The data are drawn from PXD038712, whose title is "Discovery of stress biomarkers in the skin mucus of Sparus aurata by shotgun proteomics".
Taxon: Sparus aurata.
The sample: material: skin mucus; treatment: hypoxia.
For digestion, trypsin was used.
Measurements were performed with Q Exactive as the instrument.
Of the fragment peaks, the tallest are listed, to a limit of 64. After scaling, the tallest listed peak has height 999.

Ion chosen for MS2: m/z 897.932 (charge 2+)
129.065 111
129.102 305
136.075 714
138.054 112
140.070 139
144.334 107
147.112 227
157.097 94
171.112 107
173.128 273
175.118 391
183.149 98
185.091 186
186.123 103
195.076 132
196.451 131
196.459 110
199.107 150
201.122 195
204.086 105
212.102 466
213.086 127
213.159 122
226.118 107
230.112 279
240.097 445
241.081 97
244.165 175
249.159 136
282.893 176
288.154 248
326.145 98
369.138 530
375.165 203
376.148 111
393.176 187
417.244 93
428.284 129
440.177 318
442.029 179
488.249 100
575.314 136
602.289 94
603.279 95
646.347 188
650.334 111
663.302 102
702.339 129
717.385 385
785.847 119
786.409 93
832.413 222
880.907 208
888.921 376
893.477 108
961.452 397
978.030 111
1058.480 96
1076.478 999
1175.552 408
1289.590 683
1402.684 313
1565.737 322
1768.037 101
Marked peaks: 129.07 = internal AG | 136.08 = imm. Y | 175.12 = y1 | 212.10 = b2-H2O | 213.09 = b2-NH3 | 230.11 = b2 | 375.17 = b3-H2O | 376.15 = b3-NH3 | 393.18 = b3 | 417.24 = y3 | 488.25 = b4-H2O | 575.31 = y5 | 602.29 = b5-H2O | 603.28 = b5-NH3 | 646.35 = y6 | 702.34 = b6-NH3 | 717.39 = y7 | 832.41 = y8 | 888.92 = precursor-H2O++ | 961.45 = y9 | 1058.48 = y10-H2O | 1076.48 = y10 | 1175.55 = y11 | 1289.59 = y12 | 1402.68 = y13 | 1565.74 = y14
Match: QTYLNVDEDAAGTLER (99%)
Mods: none | Molecular formula: C75H119N21O30 | Theoretical neutral mass: 1793.8432 Da | Matched intensity: 55% | Cleavages seen: 12 of 15 | Organism: Sparus aurata | Residues the ladder does not order: Q1-T2, G12-T13, L14-E15